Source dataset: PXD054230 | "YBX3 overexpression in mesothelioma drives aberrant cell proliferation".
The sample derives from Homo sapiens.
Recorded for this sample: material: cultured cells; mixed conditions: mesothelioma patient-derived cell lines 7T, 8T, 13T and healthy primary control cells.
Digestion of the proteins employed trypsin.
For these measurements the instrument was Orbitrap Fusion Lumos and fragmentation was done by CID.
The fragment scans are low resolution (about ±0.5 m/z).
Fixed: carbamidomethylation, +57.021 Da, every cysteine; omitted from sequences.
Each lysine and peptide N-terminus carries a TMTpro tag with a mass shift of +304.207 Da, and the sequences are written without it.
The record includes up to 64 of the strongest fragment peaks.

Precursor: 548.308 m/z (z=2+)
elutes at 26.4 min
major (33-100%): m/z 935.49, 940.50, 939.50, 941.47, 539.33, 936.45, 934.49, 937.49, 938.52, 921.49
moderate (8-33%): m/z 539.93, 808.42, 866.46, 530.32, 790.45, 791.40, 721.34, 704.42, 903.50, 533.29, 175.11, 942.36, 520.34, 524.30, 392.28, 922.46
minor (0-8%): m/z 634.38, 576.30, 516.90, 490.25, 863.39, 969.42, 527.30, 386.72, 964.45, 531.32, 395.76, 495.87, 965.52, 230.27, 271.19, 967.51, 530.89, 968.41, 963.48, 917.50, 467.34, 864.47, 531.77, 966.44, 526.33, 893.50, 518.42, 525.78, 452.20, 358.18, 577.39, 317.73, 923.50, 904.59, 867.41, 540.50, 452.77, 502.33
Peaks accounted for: {"precursor-H2O(2+)": 539.33, "b7": 921.49, "b6": 808.42, "b6-H2O": 790.45, "b5": 721.34, "y7": 704.42, "b7-H2O": 903.50, "y1": 175.11, "b2": 520.34, "b1": 392.28, "b7 iso1": 922.46, "b4": 634.38, "y6": 576.30, "y2-NH3": 271.19, "a7": 893.50, "y3-NH3": 358.18}
First choice: SQGGSSLR
Confidence: secure
Mods: only the fixed ones
Formula: C38[13C]7H79N13[15N]2O16
Calculated mass: 1094.6005 Da
Matched intensity: 23%
Source protein: Lysosomal alpha-mannosidase (MAN2B1, O00754)
Taxon: Homo sapiens
Neutral mass: 1094.601 Da